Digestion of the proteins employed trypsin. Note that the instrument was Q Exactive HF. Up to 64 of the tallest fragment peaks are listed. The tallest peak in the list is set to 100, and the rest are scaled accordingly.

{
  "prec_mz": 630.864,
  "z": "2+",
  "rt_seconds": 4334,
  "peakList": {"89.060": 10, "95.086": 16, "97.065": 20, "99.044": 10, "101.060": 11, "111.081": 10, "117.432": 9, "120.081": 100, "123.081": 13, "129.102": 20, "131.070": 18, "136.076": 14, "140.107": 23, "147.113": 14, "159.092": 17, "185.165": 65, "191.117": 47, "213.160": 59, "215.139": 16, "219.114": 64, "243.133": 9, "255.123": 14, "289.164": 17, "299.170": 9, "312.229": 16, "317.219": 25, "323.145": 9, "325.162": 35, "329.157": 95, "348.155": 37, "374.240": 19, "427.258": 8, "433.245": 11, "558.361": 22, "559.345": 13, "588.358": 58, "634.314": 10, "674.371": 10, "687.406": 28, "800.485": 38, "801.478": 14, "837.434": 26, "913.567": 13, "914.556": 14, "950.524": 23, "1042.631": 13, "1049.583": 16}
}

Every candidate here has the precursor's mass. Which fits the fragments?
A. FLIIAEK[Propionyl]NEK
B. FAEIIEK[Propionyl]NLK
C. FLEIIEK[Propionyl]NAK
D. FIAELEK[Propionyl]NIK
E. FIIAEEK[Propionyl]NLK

B fits best. b and y ions matched: 4 for A, 9 for B, 1 for C, 5 for D and 4 for E.

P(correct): 0.90
Identified fragments:
| m/z | ion |
|---|---|
| 120.081 | Imm-F |
| 129.102 | y1-H2O |
| 147.113 | y1 |
| 191.117 | a2 |
| 219.114 | b2 |
| 348.155 | b3 |
| 374.240 | y3 |
| 427.258 | internal IEK[Propionyl] |
| 558.361 | y4 |
| 687.406 | y5 |
| 800.485 | y6 |
| 913.567 | y7 |
| 1042.631 | y8 |